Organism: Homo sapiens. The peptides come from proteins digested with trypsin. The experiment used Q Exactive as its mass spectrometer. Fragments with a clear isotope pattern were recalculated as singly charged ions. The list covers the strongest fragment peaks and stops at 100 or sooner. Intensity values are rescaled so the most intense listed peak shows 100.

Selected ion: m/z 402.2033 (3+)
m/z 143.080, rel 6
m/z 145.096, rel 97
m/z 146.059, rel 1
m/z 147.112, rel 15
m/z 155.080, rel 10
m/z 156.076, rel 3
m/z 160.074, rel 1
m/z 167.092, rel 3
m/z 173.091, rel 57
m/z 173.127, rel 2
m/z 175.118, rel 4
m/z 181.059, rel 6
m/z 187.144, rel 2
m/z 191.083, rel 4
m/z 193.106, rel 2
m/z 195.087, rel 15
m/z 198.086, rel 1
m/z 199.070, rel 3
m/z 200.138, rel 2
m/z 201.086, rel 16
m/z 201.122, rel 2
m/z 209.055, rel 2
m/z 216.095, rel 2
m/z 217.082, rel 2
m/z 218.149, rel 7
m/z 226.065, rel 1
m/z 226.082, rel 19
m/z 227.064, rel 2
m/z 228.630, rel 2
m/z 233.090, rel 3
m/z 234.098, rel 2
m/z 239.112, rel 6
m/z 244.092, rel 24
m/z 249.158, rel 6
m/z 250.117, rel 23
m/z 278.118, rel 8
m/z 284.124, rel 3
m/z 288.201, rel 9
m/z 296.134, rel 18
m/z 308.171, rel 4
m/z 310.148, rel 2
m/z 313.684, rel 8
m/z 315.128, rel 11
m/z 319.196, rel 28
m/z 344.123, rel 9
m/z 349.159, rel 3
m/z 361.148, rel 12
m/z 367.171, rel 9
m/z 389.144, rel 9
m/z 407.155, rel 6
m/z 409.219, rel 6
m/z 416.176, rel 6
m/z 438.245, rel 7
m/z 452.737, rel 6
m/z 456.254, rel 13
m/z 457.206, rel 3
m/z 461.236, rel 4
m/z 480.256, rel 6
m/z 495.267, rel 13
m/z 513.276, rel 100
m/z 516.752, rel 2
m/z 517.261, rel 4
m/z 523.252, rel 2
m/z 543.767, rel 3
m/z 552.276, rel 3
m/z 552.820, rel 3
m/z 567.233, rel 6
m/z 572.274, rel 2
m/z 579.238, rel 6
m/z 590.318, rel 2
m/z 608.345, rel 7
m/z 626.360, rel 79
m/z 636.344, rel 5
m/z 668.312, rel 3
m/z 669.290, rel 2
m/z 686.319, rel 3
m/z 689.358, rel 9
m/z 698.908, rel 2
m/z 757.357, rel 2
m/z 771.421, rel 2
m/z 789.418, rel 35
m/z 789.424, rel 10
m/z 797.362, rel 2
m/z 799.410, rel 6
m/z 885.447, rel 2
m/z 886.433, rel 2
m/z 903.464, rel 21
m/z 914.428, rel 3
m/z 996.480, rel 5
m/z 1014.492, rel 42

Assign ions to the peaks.
147.112 → y1
218.149 → y2
319.196 → y3
456.254 → y4
228.630 → y4(2+)
513.276 → y5
626.360 → y6
313.684 → y6(2+)
789.424 → y7
903.464 → y8
516.752 → y9(2+)
552.276 → y10(2+)
173.091 → b2
416.176 → b4
579.238 → b5
200.138 → y2-H2O
201.122 → y2-NH3
438.245 → y4-H2O
495.267 → y5-H2O
608.345 → y6-H2O
885.447 → y8-H2O
886.433 → y8-NH3
1014.492 → y9-H2O
543.767 → y10-NH3(2+)
155.080 → b2-H2O
284.124 → b3-H2O
145.096 → a2
167.092 → GH-CO internal
195.087 → GH internal
201.086 → AE internal
216.095 → EN-CO internal
226.082 → EN-H2O internal
239.112 → HT internal
244.092 → EN internal
296.134 → GHT internal
308.171 → LGH internal
310.148 → HTA internal
315.128 → AEN internal
367.171 → GHTA internal
389.144 → ENY-H2O internal
407.155 → ENY internal
409.219 → LGHT internal

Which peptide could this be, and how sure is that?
{"TAENYLGHTAK": 0.99}

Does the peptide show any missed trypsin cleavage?
Missed cleavages: none.